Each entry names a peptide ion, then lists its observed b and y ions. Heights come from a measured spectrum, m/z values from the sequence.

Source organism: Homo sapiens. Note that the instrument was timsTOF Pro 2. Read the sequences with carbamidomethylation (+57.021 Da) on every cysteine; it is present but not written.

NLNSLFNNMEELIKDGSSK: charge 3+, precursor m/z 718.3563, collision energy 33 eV
228.134 38 b2+
342.177 36 b3+
367.706 69 y7++
378.198 47 y4+
429.209 50 b4+
488.769 69 y9++
493.225 92 y5+
542.293 82 b5+
621.320 20 y6+
675.832 45 y12++
732.854 76 y13++
734.404 23 y7+
806.388 43 y14++
847.488 25 y8+
862.930 51 y15++
906.446 85 y16++
963.467 100 y17++
976.531 35 y9+
1003.978 48 b18++
1048.488 15 b9+
1105.573 30 y10+
1177.531 12 b10+
1236.614 4 y11+
1464.700 27 y13+

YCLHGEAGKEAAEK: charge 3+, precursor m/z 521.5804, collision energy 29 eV
276.155 42 y2+
324.101 23 b2+
347.193 42 y3+
402.217 45 y8++
418.230 30 y4+
495.249 42 y10++
547.272 74 y5+
563.778 100 y11++
573.256 44 b10++
574.244 13 b4+
608.774 30 b11++
620.320 77 y12++
631.266 39 b5+
644.293 33 b12++
675.367 20 y6+
700.335 36 y13++
708.814 45 b13++
732.389 24 y7+
760.308 29 b6+
803.426 39 y8+
831.345 21 b7+
888.367 17 b8+
932.468 18 y9+
989.490 59 y10+
1016.462 30 b9+
1126.549 28 y11+
1145.504 23 b10+

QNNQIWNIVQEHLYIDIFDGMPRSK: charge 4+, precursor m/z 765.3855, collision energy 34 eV
338.184 100 y6++
357.152 56 b3+
469.232 63 y8++
485.210 56 b4+
487.299 48 y4+
525.774 46 y9++
583.287 51 y10++
598.294 37 b5+
618.339 81 y5+
675.361 65 y6+
784.374 44 b6+
790.388 75 y7+
846.432 40 y14++
898.417 53 b7+
937.456 68 y8+
947.484 35 b15++
974.983 57 y16++
1004.997 62 b16++
1024.517 80 y17++
1050.540 31 y9+
1061.539 43 b17++
1110.569 42 b9+
1231.120 79 y20++
1287.662 6 y21++